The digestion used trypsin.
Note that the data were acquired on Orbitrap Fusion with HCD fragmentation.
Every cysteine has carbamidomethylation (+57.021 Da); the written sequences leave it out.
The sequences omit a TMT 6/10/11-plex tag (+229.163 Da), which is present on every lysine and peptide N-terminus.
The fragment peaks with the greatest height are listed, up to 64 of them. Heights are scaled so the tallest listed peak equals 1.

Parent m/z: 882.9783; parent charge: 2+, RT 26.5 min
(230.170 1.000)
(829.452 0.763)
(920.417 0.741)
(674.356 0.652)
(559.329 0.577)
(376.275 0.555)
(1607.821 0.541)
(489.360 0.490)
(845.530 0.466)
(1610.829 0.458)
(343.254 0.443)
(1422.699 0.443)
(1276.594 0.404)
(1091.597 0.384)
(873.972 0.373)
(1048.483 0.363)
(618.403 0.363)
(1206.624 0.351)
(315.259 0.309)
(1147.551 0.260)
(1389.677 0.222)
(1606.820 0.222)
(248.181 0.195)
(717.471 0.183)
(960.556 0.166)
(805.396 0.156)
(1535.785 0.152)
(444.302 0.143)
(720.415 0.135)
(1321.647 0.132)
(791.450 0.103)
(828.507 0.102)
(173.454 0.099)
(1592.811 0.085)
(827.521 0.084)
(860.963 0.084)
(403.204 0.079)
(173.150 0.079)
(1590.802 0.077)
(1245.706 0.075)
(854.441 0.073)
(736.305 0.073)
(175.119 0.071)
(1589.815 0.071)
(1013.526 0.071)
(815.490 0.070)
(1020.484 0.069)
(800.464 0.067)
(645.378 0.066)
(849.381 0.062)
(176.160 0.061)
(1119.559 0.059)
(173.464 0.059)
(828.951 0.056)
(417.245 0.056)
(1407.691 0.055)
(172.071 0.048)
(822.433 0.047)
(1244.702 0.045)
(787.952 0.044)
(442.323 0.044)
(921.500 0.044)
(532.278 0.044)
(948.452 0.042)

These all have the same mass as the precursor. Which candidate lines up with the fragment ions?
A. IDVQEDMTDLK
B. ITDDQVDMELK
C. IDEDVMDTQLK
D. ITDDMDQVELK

D: ITDDMDQVELK. Matching b and y ions: 6 for A, 14 for B, 7 for C and 20 for D.

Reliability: 0.99
Annotation: 376.28 [y1], 489.36 [y2], 618.40 [y3], 717.47 [y4], 845.53 [y5], 960.56 [y6], 1091.60 [y7], 1206.62 [y8], 1321.65 [y9], 1422.70 [y10], 343.25 [b1], 444.30 [b2], 559.33 [b3], 674.36 [b4], 805.40 [b5], 920.42 [b6], 1048.48 [b7], 1147.55 [b8], 1276.59 [b9], 1389.68 [b10], 827.52 [y5-H2O], 828.51 [y5-NH3], 315.26 [a1], 1020.48 [a7], 1119.56 [a8], 873.97 [prec-H2O 2+], 230.17 [intact tag]